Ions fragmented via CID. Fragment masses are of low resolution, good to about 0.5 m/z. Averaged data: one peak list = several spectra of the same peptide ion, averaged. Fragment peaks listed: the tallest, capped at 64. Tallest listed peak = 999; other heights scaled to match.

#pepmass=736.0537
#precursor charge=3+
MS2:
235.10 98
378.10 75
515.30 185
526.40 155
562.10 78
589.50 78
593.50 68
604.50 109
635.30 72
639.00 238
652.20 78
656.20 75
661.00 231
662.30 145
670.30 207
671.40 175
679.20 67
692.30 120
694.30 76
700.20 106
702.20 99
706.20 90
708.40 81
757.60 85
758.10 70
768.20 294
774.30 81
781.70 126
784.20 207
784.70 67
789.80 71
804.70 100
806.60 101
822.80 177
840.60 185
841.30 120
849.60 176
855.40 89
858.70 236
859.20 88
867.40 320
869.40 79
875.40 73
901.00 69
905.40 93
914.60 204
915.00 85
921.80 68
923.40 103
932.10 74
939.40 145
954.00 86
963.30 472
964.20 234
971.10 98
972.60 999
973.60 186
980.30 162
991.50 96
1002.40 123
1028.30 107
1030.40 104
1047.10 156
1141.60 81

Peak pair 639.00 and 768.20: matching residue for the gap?
A difference of 129.20 is observed; it matches glutamate (E), residue mass 129.04.

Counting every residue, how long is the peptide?
Residues: 19.

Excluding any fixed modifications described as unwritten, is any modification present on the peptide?
Negative.

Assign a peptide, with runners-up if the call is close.
- YVDLAIDHTPTLVELFMTK [99%]

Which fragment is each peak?
972.60 (y17++), 963.30 (y17-H2O++ or y8-NH3+), 867.40 (y7+), 768.20 (y6+), 639.00 (y5+), 858.70 (y15++), 670.30 (b12++), 784.20 (b14++), 822.80 (y14++), 980.30 (y8+), 841.30 (b15++), 1028.30 (b9+), 1030.40 (b18++), 235.10 (a2+), 905.40 (b16-H2O++), 915.00 (y16++), 562.10 (b5+), 589.50 (y10++), 378.10 (b3+)

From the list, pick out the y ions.
y5, y6, y7, y8, y10, y14, y15, y16 and y17.

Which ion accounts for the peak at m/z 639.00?
At m/z 639.00: y5+, corresponding to the last 5 residues (LFMTK), charge 1+.